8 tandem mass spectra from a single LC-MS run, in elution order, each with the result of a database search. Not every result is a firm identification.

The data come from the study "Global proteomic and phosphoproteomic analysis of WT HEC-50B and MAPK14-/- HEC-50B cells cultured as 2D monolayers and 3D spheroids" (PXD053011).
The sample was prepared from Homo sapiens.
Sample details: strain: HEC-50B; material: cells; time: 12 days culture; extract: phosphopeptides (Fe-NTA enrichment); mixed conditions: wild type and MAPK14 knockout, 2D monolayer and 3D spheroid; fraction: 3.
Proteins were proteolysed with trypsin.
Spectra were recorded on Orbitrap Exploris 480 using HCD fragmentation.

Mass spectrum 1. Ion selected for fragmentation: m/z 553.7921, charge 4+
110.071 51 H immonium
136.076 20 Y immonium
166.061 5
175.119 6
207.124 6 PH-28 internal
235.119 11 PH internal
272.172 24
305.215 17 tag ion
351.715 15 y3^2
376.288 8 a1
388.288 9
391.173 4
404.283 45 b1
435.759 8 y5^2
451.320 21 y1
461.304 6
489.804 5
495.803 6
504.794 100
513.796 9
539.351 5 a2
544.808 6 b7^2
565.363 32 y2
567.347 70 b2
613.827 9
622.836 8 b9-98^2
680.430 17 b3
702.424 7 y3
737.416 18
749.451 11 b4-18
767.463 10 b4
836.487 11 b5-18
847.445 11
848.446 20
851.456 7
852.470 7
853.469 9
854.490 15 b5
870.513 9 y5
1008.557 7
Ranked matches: {"(+304.21)-VYISSPHSS(+79.97)PAHNK(+304.21)": "70%", "(+304.21)-VYISSPHS(+79.97)SPAHNK(+304.21)": "25%"}
The fragments leave the site open.
Measured neutral mass: 2211.139 Da

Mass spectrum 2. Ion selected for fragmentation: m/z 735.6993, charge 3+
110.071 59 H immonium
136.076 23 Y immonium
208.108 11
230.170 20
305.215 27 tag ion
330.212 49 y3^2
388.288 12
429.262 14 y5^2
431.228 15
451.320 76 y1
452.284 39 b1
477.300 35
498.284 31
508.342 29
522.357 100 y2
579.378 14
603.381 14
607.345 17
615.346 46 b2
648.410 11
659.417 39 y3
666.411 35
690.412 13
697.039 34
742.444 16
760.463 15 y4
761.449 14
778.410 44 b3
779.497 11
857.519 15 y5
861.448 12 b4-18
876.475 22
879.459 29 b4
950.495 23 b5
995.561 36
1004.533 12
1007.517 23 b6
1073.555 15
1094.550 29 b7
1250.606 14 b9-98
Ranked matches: {"(+304.21)-FYYTAGSSS(+79.97)PTHAK(+304.21)": "75%", "(+304.21)-FYYTAGSS(+79.97)SPTHAK(+304.21)": "20%"}
The fragments leave the site open.
Measured neutral mass: 2204.076 Da

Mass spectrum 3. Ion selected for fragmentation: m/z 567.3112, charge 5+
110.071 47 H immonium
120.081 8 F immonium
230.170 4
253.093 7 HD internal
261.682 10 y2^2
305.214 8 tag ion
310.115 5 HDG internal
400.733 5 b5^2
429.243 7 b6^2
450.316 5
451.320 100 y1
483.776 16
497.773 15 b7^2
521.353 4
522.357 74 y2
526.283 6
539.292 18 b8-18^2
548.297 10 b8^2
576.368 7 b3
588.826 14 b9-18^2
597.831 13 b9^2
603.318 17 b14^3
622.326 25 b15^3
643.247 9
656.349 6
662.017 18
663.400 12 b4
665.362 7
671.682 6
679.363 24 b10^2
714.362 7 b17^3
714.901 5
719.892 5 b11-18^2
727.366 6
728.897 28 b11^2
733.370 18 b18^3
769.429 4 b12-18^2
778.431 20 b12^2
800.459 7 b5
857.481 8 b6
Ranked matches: {"(+304.21)-TGISHGHTVYVVHDGFEGLAK(+304.21)": "99%"}
Measured neutral mass: 2831.520 Da

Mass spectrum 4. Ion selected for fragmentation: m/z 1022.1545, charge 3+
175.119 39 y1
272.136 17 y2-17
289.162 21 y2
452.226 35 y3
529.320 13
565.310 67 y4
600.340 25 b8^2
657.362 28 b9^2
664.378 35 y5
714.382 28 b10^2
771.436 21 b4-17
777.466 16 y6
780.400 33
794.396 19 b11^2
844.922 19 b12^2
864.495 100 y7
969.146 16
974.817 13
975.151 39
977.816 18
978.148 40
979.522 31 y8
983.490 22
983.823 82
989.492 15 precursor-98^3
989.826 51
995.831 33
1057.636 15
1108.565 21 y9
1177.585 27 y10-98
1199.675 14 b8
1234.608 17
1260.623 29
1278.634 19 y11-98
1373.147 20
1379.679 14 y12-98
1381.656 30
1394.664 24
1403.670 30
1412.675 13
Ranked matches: {"(+304.21)-ERPTPSLNNNC(+57.02)TTS(+79.97)EDSLVLYNR": "95%"}
Measured neutral mass: 3063.442 Da

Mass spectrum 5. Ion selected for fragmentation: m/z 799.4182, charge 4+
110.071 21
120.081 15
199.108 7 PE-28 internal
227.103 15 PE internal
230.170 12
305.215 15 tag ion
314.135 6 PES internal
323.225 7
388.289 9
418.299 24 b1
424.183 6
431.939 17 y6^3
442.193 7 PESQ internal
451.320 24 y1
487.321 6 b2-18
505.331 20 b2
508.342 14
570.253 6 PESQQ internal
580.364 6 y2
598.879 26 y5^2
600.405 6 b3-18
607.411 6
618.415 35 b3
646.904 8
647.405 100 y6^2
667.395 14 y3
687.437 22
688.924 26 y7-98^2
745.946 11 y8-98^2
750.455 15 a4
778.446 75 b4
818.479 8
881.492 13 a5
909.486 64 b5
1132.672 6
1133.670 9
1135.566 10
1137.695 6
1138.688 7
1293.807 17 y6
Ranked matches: {"(+304.21)-ISLC(+57.02)MPESQQQNT(+79.97)PPK(+304.21)SEK(+304.21)": "99%"}
Measured neutral mass: 3193.644 Da

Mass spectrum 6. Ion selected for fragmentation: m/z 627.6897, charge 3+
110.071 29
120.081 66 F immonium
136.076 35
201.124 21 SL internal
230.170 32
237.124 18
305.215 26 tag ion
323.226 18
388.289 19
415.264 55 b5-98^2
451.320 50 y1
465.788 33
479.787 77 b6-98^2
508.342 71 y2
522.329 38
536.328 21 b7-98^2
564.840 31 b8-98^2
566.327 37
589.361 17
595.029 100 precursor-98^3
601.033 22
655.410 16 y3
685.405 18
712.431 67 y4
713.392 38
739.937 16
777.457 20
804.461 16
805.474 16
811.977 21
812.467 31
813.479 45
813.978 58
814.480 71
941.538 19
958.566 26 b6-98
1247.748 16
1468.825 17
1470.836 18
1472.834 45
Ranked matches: {"(+304.21)-RVSLS(+79.97)EIGFGK(+304.21)": "95%", "(+304.21)-RVS(+79.97)LSEIGFGK(+304.21)": "5%"}
The fragments leave the site open.
Measured neutral mass: 1880.047 Da

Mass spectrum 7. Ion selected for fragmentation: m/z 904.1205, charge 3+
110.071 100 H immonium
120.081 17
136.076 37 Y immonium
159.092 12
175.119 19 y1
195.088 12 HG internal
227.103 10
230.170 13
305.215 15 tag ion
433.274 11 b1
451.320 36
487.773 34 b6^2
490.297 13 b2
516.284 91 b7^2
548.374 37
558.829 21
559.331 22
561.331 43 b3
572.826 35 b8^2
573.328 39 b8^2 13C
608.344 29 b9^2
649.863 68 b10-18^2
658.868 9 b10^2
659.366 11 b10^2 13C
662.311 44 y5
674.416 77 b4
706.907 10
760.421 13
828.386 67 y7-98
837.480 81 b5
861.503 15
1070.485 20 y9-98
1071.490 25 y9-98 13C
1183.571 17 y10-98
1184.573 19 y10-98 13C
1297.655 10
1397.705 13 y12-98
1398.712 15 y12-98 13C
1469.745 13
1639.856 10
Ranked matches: {"(+304.21)-QGAIYHGLATLLNQPS(+79.97)PMMQR": "99%"}
Measured neutral mass: 2709.340 Da

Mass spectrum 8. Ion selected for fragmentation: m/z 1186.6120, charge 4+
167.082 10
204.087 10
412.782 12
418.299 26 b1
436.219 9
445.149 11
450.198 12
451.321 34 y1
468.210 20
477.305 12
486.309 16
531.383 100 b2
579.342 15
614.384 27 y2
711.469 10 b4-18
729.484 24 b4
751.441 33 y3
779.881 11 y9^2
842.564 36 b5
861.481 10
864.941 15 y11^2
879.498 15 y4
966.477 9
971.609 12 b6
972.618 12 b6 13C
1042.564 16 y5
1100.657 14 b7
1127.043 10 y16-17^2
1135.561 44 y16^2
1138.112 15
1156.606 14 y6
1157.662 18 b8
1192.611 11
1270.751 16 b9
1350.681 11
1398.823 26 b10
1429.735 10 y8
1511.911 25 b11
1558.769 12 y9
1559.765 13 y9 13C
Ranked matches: {"(+304.21)-IIPTLEEGLQLPS(+79.97)PTATSQLPLESDAVEC(+57.02)LNYQHYK(+304.21)": "65%", "(+304.21)-IIPTLEEGLQLPSPTATS(+79.97)QLPLESDAVEC(+57.02)LNYQHYK(+304.21)": "15%", "(+304.21)-IIPTLEEGLQLPSPTAT(+79.97)SQLPLESDAVEC(+57.02)LNYQHYK(+304.21)": "10%", "(+304.21)-IIPTLEEGLQLPSPT(+79.97)ATSQLPLESDAVEC(+57.02)LNYQHYK(+304.21)": "10%"}
The fragments leave the site open.
Measured neutral mass: 4742.419 Da